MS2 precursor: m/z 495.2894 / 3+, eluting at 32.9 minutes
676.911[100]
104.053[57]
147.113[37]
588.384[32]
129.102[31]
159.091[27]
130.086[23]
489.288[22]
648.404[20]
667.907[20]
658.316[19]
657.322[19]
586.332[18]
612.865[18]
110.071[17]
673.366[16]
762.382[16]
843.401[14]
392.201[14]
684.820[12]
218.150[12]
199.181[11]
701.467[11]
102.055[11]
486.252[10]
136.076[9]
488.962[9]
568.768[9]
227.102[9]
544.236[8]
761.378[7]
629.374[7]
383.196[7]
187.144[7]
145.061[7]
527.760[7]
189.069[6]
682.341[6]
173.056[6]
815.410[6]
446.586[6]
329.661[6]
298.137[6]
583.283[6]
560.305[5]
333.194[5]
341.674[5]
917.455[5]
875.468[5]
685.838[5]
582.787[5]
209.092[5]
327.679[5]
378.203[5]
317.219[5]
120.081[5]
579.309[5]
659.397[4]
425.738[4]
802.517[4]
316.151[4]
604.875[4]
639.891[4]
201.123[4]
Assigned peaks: [(147.11, "y_1 +K"), (588.38, "y_5"), (701.47, "y_6 +I"), (802.52, "y_7 +T"), (648.40, "y_11 2+"), (676.91, "y_12 2+ +G"), (189.07, "b_2 +MG"), (682.34, "b_6"), (341.67, "b_6 2+"), (392.20, "b_7 2+ +T"), (129.10, "y_1-H2O"), (130.09, "y_1-NH3"), (639.89, "y_11-NH3 2+"), (667.91, "y_12-H2O 2+"), (383.20, "b_7-H2O 2+"), (489.29, "p-H2O 3+"), (145.06, "internal-GS"), (201.12, "internal-SI"), (104.05, "immonium M"), (110.07, "immonium H")]
Top candidate: MGSIRHTISVRVK (confidence 0.99)
Theoretical neutral mass: 1482.8453 Da
Share of listed intensity explained: 53%
Backbone bonds with an ion: 6 of 12
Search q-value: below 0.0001
Protein: Neurofascin (Nfasc, Q810U3)
Neutral mass: 1482.846 Da

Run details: Sample species: Mus musculus. The proteins were cleaved with trypsin. Fragment spectra were generated by HCD and measured on Q Exactive HF.